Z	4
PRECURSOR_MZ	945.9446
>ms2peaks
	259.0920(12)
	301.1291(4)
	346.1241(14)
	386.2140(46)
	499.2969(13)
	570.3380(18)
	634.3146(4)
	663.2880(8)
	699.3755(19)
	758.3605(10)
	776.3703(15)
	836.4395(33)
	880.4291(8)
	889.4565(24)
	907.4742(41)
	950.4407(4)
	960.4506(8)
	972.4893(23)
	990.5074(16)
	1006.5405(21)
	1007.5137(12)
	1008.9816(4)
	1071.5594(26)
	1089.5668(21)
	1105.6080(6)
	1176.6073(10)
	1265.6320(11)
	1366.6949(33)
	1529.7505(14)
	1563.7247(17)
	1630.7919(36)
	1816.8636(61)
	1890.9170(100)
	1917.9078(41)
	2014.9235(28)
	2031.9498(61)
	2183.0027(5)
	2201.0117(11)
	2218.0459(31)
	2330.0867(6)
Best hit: YFAH(cam)SILTVSEEEWNTGETYTC(cam)VVAHEALPNR
Confidence: 55%
Lower-ranked matches: (cam)-YFAHSILTVSEEEWNTGETYTC(cam)VVAHEALPNR (15%)
Too few site-determining ions to place the modification firmly.
Fragment ions under the best match: 386.21 is y3, 499.30 is y4, 570.34 is y5, 699.38 is y6, 836.44 is y7, 907.47 is y8, 1006.54 is y9, 1105.61 is y10, 1265.63 is y11, 1366.69 is y12, 1529.75 is y13, 1630.79 is y14, 880.43 is y15^2, 1816.86 is y16, 1917.91 is y17, 2031.95 is y18, 2218.05 is y19, 663.29 is b5, 776.37 is b6, 889.46 is b7, 990.51 is b8, 1089.57 is b9, 1176.61 is b10, 1563.72 is b13, 950.44 is y17-H2O^2, 2014.92 is y18-NH3, 2201.01 is y19-NH3, 758.36 is b6-H2O, 972.49 is b8-H2O, 1071.56 is b9-H2O, 259.09 is EE internal, 301.13 is WN internal, 346.12 is SEE internal

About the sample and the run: Taxonomy: Homo sapiens. The sample: material: cerebrospinal fluid. The digestion used trypsin. Spectra from Q Exactive. Note that fragments of known charge are reported as if singly charged.